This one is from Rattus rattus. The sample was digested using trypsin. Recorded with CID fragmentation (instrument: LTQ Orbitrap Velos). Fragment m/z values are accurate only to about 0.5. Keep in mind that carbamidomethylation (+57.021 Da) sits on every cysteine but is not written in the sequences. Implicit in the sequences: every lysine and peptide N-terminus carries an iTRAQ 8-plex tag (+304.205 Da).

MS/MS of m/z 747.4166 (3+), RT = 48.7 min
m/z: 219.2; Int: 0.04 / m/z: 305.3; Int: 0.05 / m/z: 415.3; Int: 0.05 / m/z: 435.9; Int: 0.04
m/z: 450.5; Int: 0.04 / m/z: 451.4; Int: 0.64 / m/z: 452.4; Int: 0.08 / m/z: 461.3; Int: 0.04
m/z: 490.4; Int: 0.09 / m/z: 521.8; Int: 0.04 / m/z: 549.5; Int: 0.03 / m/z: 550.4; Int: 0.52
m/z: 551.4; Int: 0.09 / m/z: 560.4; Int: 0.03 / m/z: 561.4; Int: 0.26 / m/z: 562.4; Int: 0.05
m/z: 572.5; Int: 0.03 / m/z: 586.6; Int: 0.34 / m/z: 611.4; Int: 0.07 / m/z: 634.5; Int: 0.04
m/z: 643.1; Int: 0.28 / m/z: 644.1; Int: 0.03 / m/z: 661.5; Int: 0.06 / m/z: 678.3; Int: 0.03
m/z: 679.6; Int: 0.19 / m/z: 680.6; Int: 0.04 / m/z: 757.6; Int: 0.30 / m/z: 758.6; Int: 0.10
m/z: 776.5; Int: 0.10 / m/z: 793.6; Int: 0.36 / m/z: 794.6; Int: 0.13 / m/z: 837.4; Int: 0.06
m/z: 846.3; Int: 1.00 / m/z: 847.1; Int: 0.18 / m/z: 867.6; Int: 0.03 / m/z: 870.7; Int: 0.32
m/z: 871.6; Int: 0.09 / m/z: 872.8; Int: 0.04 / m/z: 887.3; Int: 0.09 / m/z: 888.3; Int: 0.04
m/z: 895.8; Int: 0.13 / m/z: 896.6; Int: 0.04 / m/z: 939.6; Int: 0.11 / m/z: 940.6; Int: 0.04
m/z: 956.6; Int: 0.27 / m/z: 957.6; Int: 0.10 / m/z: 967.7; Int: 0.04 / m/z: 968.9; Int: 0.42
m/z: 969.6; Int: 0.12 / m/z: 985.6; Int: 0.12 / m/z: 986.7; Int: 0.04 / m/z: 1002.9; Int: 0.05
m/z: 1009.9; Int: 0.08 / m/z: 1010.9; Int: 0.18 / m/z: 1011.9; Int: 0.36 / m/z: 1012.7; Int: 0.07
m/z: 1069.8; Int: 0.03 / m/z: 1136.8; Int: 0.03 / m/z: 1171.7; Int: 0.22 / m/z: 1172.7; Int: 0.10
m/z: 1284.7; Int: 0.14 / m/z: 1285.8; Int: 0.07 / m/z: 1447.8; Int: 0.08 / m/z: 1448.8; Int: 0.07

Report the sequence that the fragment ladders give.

Precursor (3+) at m/z 747.4166: neutral mass 2239.228 Da.

Reading the y ions from the C-terminus, with water plus a proton (19.018) as the start:
y1 451.4: +432.4 = K(+304.21)
y2 550.4: +99.0 = V
y3 679.6: +129.2 = E
y4 793.6: +114.0 = N
y5 956.6: +163.0 = Y
y6 1069.8: +113.2 = L/I
Interval from the last y ion to the full peptide (MH+): 1170.4 = unidentified residues

Here is the b series, read from the N-terminus and starting from a proton (1.007):
b2 490.4: +489.4 = a gap that fits A + N, or G + Q, after taking off the terminal +304.21 (order open)
b3 561.4: +71.0 = A
b5 757.6: +196.2 = a gap that fits P + V (order open)
b6 870.7: +113.1 = L/I
b7 985.6: +114.9 = D
b? 1171.7: +186.1 = a gap that fits W, or A + D, or E + G, or S + V (order open)
b? 1284.7: +113.0 = L/I
b? 1447.8: +163.1 = Y

That gives <489.4>A<196.2>LD<186.1>LYNEVK; these steps do not settle the rest. Read L as L or I.

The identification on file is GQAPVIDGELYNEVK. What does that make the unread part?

Gap 489.4 -> [iTRAQ8plex]-GQ (489.285)
Gap 196.2 -> PV (196.121)
Gap 186.1 -> GE (186.064)
Peptide mass: 2239.231 Da (calculated).

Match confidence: 99%
Peak assignments: {"451.4": "y1", "452.4": "y1 isotope", "490.4": "b2", "550.4": "y2", "551.4": "y2 isotope", "561.4": "b3", "562.4": "b3 isotope", "586.6": "b9^2+", "643.1": "b10^2+", "661.5": "y3-H2O", "679.6": "y3", "680.6": "y3 isotope", "757.6": "b5", "758.6": "b5 isotope", "776.5": "y4-NH3", "793.6": "y4", "794.6": "y4 isotope", "846.3": "b13^2+", "870.7": "b6", "871.6": "b6 isotope", "895.8": "b14^2+", "939.6": "y5-NH3", "940.6": "y5-NH3 isotope", "956.6": "y5", "957.6": "y5 isotope", "967.7": "b7-H2O", "985.6": "b7", "986.7": "b7 isotope", "1069.8": "y6", "1171.7": "b9", "1172.7": "b9 isotope", "1284.7": "b10", "1285.8": "b10 isotope", "1447.8": "b11", "1448.8": "b11 isotope"}